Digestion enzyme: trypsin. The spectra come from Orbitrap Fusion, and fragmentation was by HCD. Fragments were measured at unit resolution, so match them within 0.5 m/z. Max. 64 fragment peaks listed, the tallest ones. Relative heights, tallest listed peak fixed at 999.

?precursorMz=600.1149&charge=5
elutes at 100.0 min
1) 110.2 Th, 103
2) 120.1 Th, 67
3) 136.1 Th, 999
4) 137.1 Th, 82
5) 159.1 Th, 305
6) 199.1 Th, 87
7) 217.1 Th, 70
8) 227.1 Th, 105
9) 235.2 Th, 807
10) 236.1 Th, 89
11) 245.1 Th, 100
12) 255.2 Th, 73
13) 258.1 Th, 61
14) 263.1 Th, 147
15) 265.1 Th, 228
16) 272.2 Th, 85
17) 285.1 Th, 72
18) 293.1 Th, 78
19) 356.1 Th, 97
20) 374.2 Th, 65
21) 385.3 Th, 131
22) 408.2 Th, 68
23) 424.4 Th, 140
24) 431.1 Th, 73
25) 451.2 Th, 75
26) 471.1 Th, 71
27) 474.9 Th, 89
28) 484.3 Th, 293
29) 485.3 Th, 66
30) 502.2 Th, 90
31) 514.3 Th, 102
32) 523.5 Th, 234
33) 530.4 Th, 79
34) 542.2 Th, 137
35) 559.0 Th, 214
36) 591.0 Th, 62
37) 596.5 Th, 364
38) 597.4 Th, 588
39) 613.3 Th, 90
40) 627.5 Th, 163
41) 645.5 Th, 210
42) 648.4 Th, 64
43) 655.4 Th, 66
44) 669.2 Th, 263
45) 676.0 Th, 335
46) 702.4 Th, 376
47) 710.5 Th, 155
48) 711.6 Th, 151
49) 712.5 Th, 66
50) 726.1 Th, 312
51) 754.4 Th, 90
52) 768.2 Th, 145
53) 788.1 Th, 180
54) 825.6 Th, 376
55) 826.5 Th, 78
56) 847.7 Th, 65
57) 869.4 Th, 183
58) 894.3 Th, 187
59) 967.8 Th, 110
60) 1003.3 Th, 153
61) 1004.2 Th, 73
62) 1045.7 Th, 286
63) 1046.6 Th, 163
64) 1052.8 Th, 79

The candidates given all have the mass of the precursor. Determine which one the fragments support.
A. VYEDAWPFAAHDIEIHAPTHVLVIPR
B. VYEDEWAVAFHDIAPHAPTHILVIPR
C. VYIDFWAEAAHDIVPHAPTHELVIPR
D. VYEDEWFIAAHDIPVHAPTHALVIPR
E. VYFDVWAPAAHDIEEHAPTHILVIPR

Candidate B: VYEDEWAVAFHDIAPHAPTHILVIPR. How many b and y ions match? 9 for A, 31 for B, 10 for C, 12 for D and 16 for E.

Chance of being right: 99%
Assignments: immonium F = 120.1, immonium Y = 136.1, immonium W = 159.1, a(2) = 235.2, b(2)-H2O = 245.1, y(2)-NH3 = 255.2, b(2) = 263.1, y(2) = 272.2, b(3)-H2O = 374.2, y(3) = 385.3, y(7)^2 = 424.4, y(8)^2 or y(13)^3 = 474.9, y(4) = 484.3, y(4) M+1 = 485.3, y(9)^2 = 523.5, y(10)^2 = 559.0, y(5) = 597.4, y(11)^2 = 627.5, y(17)^3 or b(17)-H2O^3 = 645.5, y(18)^3 = 669.2, y(12)^2 = 676.0, y(19)^3 = 702.4, y(6) = 710.5, y(20)^3 = 726.1, y(14)^2 = 768.2, y(15)^2 = 825.6, y(7) = 847.7, y(23)^3 = 869.4, y(16)^2 = 894.3, y(17)^2 = 967.8, y(18)^2 = 1003.3, y(9) = 1045.7, y(9) M+1 = 1046.6, y(19)^2 = 1052.8